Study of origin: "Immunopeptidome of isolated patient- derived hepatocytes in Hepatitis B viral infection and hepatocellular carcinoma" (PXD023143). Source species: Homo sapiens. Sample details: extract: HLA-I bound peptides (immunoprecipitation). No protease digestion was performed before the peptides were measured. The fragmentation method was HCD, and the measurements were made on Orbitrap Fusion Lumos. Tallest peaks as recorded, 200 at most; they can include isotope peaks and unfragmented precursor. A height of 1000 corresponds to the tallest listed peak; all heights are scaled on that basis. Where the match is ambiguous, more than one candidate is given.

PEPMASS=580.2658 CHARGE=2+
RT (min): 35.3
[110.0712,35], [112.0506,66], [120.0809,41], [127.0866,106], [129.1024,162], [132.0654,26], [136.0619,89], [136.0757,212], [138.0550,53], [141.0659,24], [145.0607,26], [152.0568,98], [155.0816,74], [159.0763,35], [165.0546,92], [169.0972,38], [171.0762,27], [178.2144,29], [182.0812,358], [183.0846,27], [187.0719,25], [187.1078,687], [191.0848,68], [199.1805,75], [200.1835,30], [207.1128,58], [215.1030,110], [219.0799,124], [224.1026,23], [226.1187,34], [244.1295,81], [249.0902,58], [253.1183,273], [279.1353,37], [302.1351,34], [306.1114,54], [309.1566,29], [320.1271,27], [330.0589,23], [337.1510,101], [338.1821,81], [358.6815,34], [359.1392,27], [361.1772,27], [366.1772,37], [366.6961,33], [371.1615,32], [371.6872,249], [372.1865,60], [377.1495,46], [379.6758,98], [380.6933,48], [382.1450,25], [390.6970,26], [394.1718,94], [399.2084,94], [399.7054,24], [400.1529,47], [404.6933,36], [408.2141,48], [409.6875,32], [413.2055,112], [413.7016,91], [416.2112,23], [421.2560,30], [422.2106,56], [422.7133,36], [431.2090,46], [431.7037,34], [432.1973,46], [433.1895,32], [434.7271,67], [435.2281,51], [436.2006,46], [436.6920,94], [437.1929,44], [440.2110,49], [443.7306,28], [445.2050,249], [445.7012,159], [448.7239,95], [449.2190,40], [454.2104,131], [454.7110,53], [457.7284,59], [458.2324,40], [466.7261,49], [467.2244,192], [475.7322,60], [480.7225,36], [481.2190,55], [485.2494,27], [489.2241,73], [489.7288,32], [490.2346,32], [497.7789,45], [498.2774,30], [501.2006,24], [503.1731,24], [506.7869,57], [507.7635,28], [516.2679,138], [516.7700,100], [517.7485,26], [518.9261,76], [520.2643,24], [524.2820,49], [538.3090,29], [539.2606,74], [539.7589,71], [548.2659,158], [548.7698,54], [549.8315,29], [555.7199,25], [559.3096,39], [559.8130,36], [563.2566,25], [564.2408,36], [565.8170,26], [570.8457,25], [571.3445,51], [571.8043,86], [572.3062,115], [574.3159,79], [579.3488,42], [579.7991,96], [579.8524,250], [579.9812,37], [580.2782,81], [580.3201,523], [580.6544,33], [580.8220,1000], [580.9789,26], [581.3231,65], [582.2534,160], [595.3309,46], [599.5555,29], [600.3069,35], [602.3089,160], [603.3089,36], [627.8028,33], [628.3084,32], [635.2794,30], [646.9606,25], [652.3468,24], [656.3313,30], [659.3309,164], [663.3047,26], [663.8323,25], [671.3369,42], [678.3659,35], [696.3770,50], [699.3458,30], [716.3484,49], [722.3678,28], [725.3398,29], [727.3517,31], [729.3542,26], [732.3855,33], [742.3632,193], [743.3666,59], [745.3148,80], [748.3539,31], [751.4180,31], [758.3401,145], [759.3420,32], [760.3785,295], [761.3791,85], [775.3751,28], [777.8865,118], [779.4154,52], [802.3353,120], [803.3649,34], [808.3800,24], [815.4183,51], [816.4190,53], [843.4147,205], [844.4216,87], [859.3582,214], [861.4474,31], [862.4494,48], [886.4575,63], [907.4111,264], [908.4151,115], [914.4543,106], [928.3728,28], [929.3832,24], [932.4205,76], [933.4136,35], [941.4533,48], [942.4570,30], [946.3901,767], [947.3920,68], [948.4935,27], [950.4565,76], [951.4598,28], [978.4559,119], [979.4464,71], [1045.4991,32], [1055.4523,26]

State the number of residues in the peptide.
Length: 10 residues.

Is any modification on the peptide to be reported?
Yes. Mods: oxidation on M8.

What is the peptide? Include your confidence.
1. RQGCTITM(+15.99)AY [confident]

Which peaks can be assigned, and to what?
ion	m/z
immonium Y	136.0757
y1	182.0812
y1 13C	183.0846
y2	253.1183
int. TM(+15.99)A	320.1271
b7-H2O²⁺	371.6872
b7-H2O²⁺ 13C	372.1865
b7²⁺	380.6933
y3-H2O	382.1450
y3	400.1529
b8-NH3²⁺	445.7012
b8²⁺	454.2104
b8²⁺ 13C	454.7110
b9-H2O²⁺	480.7225
b9-NH3²⁺	481.2190
y4	501.2006
p-CH4SO²⁺	548.2659
p-CH4SO²⁺ 13C	548.7698
b6	659.3309
a7	732.3855
b7-H2O	742.3632
b7-H2O 13C	743.3666
b7	760.3785
b7 13C	761.3791
b8-CH4SO	843.4147
b8-CH4SO 13C	844.4216
b8	907.4111
b8 13C	908.4151
b9-CH4SO	914.4543
a9	950.4565
a9 13C	951.4598
b9	978.4559

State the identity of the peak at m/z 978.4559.
The annotation at m/z 978.4559 is b9, which stands for the first 9 residues (RQGCTITMA), charge 1+.

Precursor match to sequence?
Expected m/z 580.2654; deviation +0.8 ppm.

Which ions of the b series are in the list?
b6, b7, b8 and b9.

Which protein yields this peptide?
Interferon-induced protein 44-like (IFI44L, Q53G44), residues 46 to 55.